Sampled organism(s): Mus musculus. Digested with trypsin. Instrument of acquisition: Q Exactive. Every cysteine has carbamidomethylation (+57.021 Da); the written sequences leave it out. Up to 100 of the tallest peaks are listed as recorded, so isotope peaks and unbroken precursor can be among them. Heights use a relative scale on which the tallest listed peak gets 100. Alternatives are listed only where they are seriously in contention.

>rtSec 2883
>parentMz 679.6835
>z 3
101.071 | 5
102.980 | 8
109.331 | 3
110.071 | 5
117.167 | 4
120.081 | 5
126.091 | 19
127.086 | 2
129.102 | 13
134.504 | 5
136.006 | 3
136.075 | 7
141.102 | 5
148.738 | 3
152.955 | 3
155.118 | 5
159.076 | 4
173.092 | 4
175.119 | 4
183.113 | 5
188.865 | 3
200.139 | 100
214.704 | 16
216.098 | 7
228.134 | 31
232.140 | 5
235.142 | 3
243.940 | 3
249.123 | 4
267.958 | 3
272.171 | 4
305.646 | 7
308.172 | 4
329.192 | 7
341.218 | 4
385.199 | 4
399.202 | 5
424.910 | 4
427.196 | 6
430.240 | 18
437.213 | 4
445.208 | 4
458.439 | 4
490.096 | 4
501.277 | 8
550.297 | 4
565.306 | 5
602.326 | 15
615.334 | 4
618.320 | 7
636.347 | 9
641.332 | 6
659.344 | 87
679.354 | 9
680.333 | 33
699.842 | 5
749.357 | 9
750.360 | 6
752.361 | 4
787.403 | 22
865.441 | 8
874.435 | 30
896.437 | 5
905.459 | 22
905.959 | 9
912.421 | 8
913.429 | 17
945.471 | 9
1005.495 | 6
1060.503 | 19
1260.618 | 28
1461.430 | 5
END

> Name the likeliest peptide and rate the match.
NILEK(ac)HSLDASQGTATGPR (confidence 99%)

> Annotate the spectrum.
175.12,y1
272.17,y2
329.19,y3
430.24,y4
501.28,y5
602.33,y6
659.34,y7
787.40,y8
874.44,y9
945.47,y10
1060.50,y11
1260.62,y13
905.46,y17++
228.13,b2
341.22,b3
641.33,y7-H2O
385.20,y8-H2O++
200.14,a2
159.08,AS internal
173.09,TA internal
216.10,SQ internal
308.17,K(ac)H internal
437.21,EK(ac)H internal
550.30,LEK(ac)H internal
101.07,immonium Q
110.07,immonium H
126.09,immonium K(ac)-NH3
905.96,y17++ M+1